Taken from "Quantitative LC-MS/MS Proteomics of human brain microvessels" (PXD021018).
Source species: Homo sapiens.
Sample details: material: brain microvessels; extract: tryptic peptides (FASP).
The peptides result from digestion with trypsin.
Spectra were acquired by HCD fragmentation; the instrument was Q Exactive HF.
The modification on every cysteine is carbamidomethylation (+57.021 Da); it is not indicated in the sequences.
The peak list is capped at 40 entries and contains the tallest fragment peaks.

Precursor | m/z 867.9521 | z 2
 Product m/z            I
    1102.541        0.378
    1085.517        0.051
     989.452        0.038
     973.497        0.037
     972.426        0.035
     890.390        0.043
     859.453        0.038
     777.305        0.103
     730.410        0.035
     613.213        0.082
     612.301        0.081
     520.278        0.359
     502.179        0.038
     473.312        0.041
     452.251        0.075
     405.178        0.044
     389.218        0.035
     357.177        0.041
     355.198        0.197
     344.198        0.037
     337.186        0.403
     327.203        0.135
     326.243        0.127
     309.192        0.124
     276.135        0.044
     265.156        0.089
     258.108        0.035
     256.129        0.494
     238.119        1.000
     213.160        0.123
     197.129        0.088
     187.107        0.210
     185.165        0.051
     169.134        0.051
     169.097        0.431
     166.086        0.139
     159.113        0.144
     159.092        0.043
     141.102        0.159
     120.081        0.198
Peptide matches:
* VLIFQEENEIPASVF	near certain
PTMs: none | Formula: C81H123N17O25 | Calculated monoisotopic mass: 1733.8876 Da | Mass error: +1.2 ppm | Share of listed intensity explained: 60% | Cleavages seen: 10 of 14 | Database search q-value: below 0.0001 | Protein: Caveolae-associated protein 2 (CAVIN2, O95810) | Order not shown by the fragments: V1-L2, Q5-E6, P11-S13
Peak annotations: 166.086 [y_1]; 265.156 [y_2]; 520.278 [y_5]; 213.160 [b_2]; 326.243 [b_3]; 473.312 [b_4]; 730.410 [b_6]; 859.453 [b_7]; 973.497 [b_8]; 1102.541 [b_9]; 1085.517 [b_9-NH3]; 185.165 [a_2]; 238.119 [internal PAS-H2O]; 256.129 [internal PAS]; 355.198 [internal PASV]; 357.177 [internal NEI]; 389.218 [internal IFQ]; 405.178 [internal FQE]; 502.179 [internal EENE]; 120.081 [Imm-F]